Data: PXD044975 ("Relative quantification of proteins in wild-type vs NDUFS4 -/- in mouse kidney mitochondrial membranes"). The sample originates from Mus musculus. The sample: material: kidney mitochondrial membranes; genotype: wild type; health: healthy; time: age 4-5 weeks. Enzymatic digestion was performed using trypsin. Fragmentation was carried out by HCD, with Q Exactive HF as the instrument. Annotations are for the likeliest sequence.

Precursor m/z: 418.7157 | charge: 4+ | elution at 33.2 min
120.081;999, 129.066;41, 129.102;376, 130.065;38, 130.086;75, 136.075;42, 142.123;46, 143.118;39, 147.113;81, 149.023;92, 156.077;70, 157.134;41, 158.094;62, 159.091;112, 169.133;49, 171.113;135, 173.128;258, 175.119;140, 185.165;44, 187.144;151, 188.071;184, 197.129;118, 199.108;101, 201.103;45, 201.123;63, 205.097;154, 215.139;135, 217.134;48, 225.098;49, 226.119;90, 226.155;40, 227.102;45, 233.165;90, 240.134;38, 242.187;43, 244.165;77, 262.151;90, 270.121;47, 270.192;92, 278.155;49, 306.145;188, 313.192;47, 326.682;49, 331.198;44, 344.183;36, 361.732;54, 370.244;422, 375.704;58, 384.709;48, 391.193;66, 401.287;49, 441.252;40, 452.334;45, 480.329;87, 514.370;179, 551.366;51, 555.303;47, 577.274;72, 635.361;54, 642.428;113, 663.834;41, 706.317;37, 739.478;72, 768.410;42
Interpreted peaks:
immonium F 120.081
y(1)-H2O 129.102
y(4)-NH3^2 226.119
y(1) 147.113
y(2) 244.165
y(1)-NH3 130.086
a(2) 217.134
y(3)-H2O 313.192
y(3) 331.198
y(11)^2 663.834
y(2)-H2O 226.155
b(12)-NH3^2 706.317
Best candidate: FPTPEKEFIDHSPK (uncertain, 40%)
Observed mass: 1670.834 Da